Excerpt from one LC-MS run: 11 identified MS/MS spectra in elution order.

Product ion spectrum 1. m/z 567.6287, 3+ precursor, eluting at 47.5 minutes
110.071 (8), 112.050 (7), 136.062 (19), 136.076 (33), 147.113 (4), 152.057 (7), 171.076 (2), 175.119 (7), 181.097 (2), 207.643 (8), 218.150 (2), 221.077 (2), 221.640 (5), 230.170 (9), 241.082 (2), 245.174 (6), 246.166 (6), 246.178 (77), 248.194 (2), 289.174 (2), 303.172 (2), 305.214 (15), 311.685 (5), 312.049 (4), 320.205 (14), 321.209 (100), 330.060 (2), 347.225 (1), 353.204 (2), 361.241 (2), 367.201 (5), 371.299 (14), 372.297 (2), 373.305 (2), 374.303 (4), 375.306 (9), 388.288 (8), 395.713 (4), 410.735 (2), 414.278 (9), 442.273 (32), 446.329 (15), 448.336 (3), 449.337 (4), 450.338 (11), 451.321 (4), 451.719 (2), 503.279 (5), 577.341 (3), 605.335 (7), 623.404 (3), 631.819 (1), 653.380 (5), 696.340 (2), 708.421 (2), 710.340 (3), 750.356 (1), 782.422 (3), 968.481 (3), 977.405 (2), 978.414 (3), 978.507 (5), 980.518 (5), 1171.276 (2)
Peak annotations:
110.071 → immonium H
136.076 → immonium Y
221.077 → y2
221.640 → b1^2
303.172 → b2^2
305.214 → cleaved tag
367.201 → b3^2
395.713 → b4^2
414.278 → a1
442.273 → b1
451.719 → b5-NH3^2
577.341 → a2
605.335 → b2
653.380 → y3
782.422 → y4
968.481 → y6
Top hit: [+304.2071]-HYQGEEK[+304.2071]SD (confidence 99%)
Cleavages seen: 7 of 8
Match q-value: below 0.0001
Precursor neutral mass: 1699.864 Da

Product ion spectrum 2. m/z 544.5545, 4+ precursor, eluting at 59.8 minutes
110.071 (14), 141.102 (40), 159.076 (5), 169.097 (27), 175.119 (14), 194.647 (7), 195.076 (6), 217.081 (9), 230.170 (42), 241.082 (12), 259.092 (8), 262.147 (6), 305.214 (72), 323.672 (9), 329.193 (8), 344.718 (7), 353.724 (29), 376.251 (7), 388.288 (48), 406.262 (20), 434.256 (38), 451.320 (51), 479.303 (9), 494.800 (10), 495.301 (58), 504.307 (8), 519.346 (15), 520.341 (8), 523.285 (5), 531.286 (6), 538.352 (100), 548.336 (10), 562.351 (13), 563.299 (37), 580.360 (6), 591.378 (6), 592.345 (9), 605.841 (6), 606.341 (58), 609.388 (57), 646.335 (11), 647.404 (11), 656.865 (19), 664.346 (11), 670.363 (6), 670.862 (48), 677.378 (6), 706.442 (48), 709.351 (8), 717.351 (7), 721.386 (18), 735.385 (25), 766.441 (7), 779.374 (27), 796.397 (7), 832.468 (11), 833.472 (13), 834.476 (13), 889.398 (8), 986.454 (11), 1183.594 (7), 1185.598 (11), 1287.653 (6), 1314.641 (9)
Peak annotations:
141.102 → internal PA-CO
159.076 → internal AS
169.097 → internal PA
217.081 → internal TD
241.082 → internal EE-H2O
259.092 → internal EE
305.214 → cleaved tag
344.718 → y4-H2O^2
353.724 → y4^2
406.262 → a1
434.256 → b1
451.320 → y1
520.341 → y2-H2O
538.352 → y2
548.336 → internal DK[+304.2071]
562.351 → internal K[+304.2071]E
563.299 → b2
591.378 → y3-H2O
606.341 → b5^2
609.388 → y3
646.335 → b3-H2O
664.346 → b3
670.862 → b6^2
677.378 → internal DK[+304.2071]E
706.442 → y4
735.385 → b7^2
779.374 → b4
Top hit: [+304.2071]-EETDK[+304.2071]EEPASK[+304.2071] (confidence 99%)
Cleavages seen: 10 of 10
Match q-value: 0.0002
Precursor neutral mass: 2174.189 Da

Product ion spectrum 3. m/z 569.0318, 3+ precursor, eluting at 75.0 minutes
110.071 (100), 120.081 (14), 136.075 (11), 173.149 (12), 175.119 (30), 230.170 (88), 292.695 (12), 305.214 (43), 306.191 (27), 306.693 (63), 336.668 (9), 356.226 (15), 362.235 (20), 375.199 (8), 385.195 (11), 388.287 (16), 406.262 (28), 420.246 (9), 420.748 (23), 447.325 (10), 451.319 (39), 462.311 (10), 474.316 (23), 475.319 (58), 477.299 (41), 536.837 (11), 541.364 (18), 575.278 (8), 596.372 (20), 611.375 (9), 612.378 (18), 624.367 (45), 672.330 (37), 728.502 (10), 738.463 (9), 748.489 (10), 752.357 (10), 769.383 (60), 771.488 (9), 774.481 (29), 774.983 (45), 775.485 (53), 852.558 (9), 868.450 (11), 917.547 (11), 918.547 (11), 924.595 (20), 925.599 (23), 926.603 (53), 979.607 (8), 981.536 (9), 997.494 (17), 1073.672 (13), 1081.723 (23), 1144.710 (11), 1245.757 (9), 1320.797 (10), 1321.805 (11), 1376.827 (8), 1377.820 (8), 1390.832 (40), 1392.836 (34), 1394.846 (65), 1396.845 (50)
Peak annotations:
120.081 → immonium F
305.214 → cleaved tag
406.262 → b1
451.319 → y1
477.299 → b2
541.364 → y4^2
596.372 → a3
624.367 → b3
1081.723 → y4
Top hit: [+304.2071]-TAFPTK[+304.2071]K[+304.2071] (confidence 90%)
Cleavages seen: 4 of 6
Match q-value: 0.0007
Precursor neutral mass: 1704.074 Da
Another precursor seems to contribute: [+304.2071]-GIHVEVPPAEAER/3 at m/z 569.98, with y1 175.119, y3 375.199, b2 475.319, y5 575.278, b3 612.378, y6 672.330, y7 769.383, y8 868.450, y9 997.494

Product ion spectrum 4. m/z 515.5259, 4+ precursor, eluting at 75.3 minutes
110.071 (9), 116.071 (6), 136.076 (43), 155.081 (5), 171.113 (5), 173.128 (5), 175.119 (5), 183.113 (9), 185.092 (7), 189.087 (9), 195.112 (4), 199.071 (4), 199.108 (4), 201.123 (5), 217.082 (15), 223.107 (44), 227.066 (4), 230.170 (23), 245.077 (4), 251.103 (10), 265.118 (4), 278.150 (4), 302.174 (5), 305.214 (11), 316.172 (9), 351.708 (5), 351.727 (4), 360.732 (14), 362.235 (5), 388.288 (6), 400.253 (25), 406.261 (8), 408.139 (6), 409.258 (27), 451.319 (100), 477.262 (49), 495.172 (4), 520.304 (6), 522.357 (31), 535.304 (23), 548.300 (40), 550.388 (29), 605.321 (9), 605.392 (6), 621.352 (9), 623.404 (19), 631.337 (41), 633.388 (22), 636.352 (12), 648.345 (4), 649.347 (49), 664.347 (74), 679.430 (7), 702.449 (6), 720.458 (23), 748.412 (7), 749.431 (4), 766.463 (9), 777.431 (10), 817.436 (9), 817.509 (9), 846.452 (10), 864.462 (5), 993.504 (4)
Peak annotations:
136.076 → immonium Y
171.113 → internal PT-CO
173.128 → internal TV-CO
183.113 → internal TV-H2O
195.112 → internal PP
199.108 → internal PT
201.123 → internal TV
217.082 → internal ED-CO
223.107 → internal SY-CO
227.066 → internal ED-H2O
245.077 → internal ED
251.103 → internal SY
305.214 → cleaved tag
351.727 → y4-H2O^2
360.732 → y4^2
362.235 → b1
400.253 → y5-H2O^2
408.139 → internal YED
409.258 → y5^2
451.319 → y1
477.262 → b2
495.172 → internal SYED
520.304 → a3
522.357 → y2
548.300 → b3
605.392 → y3-H2O
621.352 → a4
623.404 → y3
631.337 → b4-H2O
649.347 → b4
702.449 → y4-H2O
720.458 → y4
748.412 → b5
817.436 → b6-H2O
817.509 → y5
Top hit: [+304.2071]-GDATVSYEDPPTAK[+304.2071] (confidence 99%)
Cleavages seen: 10 of 13
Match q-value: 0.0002
Precursor neutral mass: 2058.074 Da
Another precursor seems to contribute: [+304.2071]-TEEISEVK[+304.2071]/3 at m/z 514.97, with b2 535.304, y2 550.388, b3 664.347, y3 679.430, y4 766.463, b4 777.431, b5 864.462, b6 993.504

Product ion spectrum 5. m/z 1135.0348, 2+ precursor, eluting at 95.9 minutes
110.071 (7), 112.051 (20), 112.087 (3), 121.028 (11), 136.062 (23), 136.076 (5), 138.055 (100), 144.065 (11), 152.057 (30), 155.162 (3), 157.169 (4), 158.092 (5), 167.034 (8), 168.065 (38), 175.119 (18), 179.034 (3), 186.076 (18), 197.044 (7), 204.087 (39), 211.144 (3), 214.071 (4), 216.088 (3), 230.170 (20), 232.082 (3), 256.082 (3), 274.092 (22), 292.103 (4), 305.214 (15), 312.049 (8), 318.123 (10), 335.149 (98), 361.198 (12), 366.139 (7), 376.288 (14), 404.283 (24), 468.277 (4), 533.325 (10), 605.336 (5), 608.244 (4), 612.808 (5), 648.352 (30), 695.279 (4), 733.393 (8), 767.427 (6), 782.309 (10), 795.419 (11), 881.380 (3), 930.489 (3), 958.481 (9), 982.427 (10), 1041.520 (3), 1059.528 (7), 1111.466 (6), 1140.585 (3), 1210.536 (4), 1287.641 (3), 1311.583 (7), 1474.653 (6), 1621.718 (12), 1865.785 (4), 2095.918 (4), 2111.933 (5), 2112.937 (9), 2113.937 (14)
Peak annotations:
112.087 → immonium R-NH3
136.076 → immonium Y
158.092 → y1-NH3
175.119 → y1
305.214 → cleaved tag
318.123 → y2-NH3
335.149 → y2
376.288 → a1
404.283 → b1
533.325 → b2
608.244 → y5
648.352 → b3
695.279 → y6
767.427 → a4
782.309 → y7
795.419 → b4
881.380 → y8
930.489 → a5
958.481 → b5
982.427 → y9
1041.520 → b6-H2O
1059.528 → b6
1111.466 → y10
1140.585 → b7-H2O
1210.536 → y11
1287.641 → b8
1311.583 → y12
1474.653 → y13
1621.718 → y14
1865.785 → y16
Top hit: [+304.2071]-VEDFYTVETVSSGTDC[+57.0215]R (confidence 99%)
Cleavages seen: 14 of 16
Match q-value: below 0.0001
Precursor neutral mass: 2268.055 Da

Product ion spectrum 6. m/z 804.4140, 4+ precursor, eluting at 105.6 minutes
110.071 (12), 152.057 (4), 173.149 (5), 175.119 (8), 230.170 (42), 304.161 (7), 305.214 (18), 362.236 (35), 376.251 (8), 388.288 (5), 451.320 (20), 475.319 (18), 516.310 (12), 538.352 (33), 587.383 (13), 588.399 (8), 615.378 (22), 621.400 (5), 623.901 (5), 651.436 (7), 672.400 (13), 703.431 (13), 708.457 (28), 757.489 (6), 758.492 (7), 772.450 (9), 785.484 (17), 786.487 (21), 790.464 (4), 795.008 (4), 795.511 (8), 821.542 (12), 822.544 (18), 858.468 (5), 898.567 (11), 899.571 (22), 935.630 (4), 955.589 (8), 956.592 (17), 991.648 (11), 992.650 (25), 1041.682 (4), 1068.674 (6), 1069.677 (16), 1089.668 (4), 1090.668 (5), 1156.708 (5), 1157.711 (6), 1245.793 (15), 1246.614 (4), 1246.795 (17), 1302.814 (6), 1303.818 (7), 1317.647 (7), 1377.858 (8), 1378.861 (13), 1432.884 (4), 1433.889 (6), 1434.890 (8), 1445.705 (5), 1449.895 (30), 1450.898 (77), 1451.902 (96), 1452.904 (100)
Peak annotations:
110.071 → immonium H
175.119 → y1
305.214 → cleaved tag
376.251 → b1
475.319 → b2
588.399 → b3
615.378 → y5
703.431 → b4
772.450 → b5-H2O
790.464 → b5
858.468 → y7
1246.614 → y10
1317.647 → y11
1445.705 → y12
Top hit: [+304.2071]-AVLDSTNADGISALHQAC[+57.0215]IDENLEVVR (confidence 90%)
Cleavages seen: 11 of 26
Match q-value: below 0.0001
Precursor neutral mass: 3213.627 Da
Another precursor seems to contribute: [+304.2071]-GPGVGLLGISK[+304.2071]/2 at m/z 803.51, with y1 451.320, b3 516.310, y2 538.352, y3 651.436, b5 672.400, y4 708.457, b6 785.484, y5 821.542, b7 898.567, b8 955.589, y7 991.648, b9 1068.674

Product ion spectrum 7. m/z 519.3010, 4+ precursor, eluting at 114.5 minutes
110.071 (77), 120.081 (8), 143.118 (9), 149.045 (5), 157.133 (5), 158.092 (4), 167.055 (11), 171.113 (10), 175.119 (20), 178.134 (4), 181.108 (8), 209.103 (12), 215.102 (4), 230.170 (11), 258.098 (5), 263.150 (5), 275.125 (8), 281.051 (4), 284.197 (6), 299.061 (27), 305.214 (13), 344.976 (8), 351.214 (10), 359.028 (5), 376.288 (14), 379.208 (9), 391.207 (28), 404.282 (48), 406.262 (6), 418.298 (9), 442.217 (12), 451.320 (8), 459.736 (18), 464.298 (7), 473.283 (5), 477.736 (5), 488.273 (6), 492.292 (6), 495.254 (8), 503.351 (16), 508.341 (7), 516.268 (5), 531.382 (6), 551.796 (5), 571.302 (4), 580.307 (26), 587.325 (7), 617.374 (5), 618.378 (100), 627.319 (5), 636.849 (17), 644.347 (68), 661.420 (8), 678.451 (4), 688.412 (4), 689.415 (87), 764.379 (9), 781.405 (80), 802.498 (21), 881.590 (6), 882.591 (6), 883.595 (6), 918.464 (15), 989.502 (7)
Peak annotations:
110.071 → immonium H
143.118 → internal LG-CO
158.092 → y1-NH3
171.113 → internal LG
175.119 → y1
181.108 → internal AH-CO
209.103 → internal AH
215.102 → internal VD
275.125 → internal HH
284.197 → internal ILG
305.214 → cleaved tag
376.288 → a1
379.208 → internal GLAH
391.207 → y7^2
404.282 → b1
459.736 → y8^2
473.283 → y4
495.254 → y9^2
503.351 → b2
551.796 → y10^2
580.307 → y11^2
587.325 → y5
618.378 → b3
627.319 → y6-NH3
636.849 → y12^2
644.347 → y6
661.420 → a4
689.415 → b4
764.379 → y7-NH3
781.405 → y7
802.498 → b5
918.464 → y8
989.502 → y9
Top hit: [+304.2071]-VVDAILGLAHHGNGQLR (confidence 99%)
Cleavages seen: 14 of 16
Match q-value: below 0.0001
Precursor neutral mass: 2073.175 Da

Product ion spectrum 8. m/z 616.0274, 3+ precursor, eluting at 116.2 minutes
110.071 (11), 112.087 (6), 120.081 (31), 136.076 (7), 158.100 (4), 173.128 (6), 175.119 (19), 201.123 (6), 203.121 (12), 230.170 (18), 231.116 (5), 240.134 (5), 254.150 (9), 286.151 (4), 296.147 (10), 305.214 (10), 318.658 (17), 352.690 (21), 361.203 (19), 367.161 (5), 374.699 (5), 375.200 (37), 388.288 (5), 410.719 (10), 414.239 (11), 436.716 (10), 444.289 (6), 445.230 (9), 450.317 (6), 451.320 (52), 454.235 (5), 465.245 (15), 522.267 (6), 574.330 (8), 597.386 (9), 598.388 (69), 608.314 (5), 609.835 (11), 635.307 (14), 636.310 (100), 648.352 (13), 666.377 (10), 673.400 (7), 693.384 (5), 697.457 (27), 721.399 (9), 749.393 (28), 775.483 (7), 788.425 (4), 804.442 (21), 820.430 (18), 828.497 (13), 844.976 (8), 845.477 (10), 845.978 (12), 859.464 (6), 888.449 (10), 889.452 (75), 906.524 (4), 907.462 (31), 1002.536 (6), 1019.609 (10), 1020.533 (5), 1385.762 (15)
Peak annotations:
112.087 → immonium R-NH3
120.081 → immonium F
175.119 → y1
286.151 → y2-NH3
305.214 → cleaved tag
414.239 → b5^2
609.835 → b8^2
666.377 → b9^2
693.384 → y12^2
775.483 → y6
906.524 → y7
1019.609 → y8
1385.762 → y12
Top hit: [+304.2071]-RPPGDIMFLLVQR (confidence 90%)
Cleavages seen: 7 of 12
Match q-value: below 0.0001
Precursor neutral mass: 1845.060 Da
Another precursor seems to contribute: [+304.2071]-C[+57.0215]GNIASIMVFK[+304.2071]/3 at m/z 616.68, with y1 451.320, b2 522.267, y2 598.388, b3 636.310, y3 697.457, b4 749.393, b5 820.430, y4 828.497, b6 907.462

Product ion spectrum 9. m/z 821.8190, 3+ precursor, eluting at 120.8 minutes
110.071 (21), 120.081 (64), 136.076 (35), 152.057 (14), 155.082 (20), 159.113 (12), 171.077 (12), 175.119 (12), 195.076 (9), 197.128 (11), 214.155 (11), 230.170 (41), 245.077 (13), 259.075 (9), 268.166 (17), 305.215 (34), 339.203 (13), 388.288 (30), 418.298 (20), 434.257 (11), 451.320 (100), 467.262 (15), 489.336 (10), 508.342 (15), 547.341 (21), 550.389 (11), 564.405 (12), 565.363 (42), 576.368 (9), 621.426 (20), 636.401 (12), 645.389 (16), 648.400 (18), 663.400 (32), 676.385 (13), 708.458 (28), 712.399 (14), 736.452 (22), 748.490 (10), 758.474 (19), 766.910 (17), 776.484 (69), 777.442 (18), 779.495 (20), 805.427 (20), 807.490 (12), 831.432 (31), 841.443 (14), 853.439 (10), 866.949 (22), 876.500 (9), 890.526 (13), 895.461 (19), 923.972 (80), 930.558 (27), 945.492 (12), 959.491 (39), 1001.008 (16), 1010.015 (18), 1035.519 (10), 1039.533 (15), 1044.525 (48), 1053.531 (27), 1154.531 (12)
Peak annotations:
268.166 → internal LPG
305.215 → cleaved tag
339.203 → internal PGLA
418.298 → b1
451.320 → y1
467.262 → internal PGLAQ
489.336 → b2
564.405 → y2
576.368 → b3
621.426 → y3
645.389 → b4-H2O
663.400 → b4
708.458 → y4
748.490 → a5
758.474 → b5-H2O
776.484 → b5
779.495 → y5
890.526 → y6-NH3
930.558 → b7
Top hit: [+304.2071]-LASSLPGLAQISNQASGLK[+304.2071] (confidence 99%)
Cleavages seen: 11 of 18
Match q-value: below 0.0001
Precursor neutral mass: 2462.435 Da
Another precursor seems to contribute: [+304.2071]-ELEEISERLEEAGGATSVQIEM[+15.9949]NK[+304.2071]/4 at m/z 822.43, with b2 547.341, y2 565.363, b3 676.385, y3 712.399, b4 805.427, y4 841.443

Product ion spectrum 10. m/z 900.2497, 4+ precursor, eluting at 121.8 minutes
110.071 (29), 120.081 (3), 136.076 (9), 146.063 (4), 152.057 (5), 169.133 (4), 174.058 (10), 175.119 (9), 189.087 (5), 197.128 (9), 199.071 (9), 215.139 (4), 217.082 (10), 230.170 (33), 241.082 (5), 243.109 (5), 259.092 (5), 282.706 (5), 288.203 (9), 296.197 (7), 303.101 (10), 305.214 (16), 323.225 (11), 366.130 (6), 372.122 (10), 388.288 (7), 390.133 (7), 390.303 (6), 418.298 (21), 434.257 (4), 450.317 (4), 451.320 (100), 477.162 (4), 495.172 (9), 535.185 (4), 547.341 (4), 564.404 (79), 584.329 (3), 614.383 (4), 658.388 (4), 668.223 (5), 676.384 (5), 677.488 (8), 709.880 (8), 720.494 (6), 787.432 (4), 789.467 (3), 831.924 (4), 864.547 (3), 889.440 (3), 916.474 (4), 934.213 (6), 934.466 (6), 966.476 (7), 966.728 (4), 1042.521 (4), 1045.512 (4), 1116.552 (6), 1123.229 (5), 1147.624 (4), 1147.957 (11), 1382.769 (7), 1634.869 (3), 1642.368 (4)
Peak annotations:
175.119 → y1
288.203 → y2
305.214 → cleaved tag
390.303 → a1
418.298 → b1
547.341 → b2
658.388 → y5
676.384 → b3
787.432 → y6
789.467 → b4
916.474 → y7
1045.512 → y8
1116.552 → y9
Top hit: [+304.2071]-IEELEETNK[+304.2071]NLQK[+304.2071]AEEELQELR (confidence 90%)
Cleavages seen: 11 of 21
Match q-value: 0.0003
Precursor neutral mass: 3596.970 Da

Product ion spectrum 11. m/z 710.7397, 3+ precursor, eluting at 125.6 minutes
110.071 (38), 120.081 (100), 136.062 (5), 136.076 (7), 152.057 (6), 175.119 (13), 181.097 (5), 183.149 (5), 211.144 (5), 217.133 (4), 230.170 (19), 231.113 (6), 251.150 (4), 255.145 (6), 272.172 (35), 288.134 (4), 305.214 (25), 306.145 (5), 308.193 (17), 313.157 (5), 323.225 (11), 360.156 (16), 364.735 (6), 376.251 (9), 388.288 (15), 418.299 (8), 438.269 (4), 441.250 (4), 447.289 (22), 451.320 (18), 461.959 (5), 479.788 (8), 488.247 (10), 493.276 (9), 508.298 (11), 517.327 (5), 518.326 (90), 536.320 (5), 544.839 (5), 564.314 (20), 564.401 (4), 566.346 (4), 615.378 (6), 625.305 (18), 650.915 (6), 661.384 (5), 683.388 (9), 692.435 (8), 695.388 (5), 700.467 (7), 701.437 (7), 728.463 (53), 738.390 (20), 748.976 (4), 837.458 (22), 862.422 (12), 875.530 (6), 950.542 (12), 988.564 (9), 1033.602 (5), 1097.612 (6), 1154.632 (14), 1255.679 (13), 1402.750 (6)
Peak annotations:
110.071 → immonium H
120.081 → immonium F
175.119 → y1
183.149 → internal PL-CO
211.144 → internal PL
251.150 → internal LH
255.145 → y2-NH3
272.172 → y2
288.134 → internal FTG-H2O
305.214 → cleaved tag
306.145 → internal FTG
313.157 → y5^2
376.251 → b1
447.289 → b2
488.247 → y4
518.326 → b3
615.378 → b4
625.305 → y5
700.467 → a5
728.463 → b5
738.390 → y6
837.458 → y7
875.530 → b6
950.542 → y8
1033.602 → b8
1097.612 → y9
1154.632 → y10
1255.679 → y11
1402.750 → y12
Top hit: [+304.2071]-AAAPLFTGFLVLHSEPR (confidence 99%)
Cleavages seen: 15 of 16
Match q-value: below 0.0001
Precursor neutral mass: 2129.197 Da

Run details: Organism(s): Homo sapiens. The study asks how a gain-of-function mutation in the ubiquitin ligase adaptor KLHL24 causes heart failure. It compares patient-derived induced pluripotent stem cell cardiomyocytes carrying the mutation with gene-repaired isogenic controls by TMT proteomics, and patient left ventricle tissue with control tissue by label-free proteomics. Protease: trypsin. The instrument was Orbitrap Exploris 480, and the fragmentation method was HCD.